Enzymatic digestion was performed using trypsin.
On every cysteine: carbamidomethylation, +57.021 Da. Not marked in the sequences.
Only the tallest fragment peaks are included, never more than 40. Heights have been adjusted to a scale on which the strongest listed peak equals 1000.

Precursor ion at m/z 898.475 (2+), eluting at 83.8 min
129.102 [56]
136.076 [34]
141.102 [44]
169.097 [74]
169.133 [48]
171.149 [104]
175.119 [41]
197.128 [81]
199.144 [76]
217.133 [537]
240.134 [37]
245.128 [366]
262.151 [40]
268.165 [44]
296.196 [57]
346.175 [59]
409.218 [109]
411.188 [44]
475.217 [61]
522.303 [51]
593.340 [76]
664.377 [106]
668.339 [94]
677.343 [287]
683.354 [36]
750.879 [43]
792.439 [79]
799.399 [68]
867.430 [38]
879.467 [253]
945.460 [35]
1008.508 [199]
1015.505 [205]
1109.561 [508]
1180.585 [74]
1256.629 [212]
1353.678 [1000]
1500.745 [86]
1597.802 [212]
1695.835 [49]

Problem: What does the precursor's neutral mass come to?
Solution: Mass (neutral) 1794.935 Da, computed as (m/z − 1.00728) × 2.

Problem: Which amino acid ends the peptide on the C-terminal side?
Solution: The residue is arginine (R).

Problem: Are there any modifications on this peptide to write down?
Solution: No.

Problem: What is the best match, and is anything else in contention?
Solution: VVPFPFTESQAAIFSR
Estimated confidence: 99%

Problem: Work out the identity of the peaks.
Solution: y1 175.119; y2 262.151; y3 409.218; y4 522.303; y5 593.340; y6 664.377; y7 792.439; y8 879.467; y9 1008.508; y10 1109.561; y11 1256.629; y12 1353.678; y12++ 677.343; y13 1500.745; y13++ 750.879; y14 1597.802; y14++ 799.399; b2 199.144; b3 296.196; y12-H2O++ 668.339; a2 171.149; internal VP-CO 169.133; internal VP 197.128; internal PF-CO 217.133; internal PF 245.128; internal PFT 346.175; internal PFTE 475.217

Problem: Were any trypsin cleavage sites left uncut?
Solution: There are none.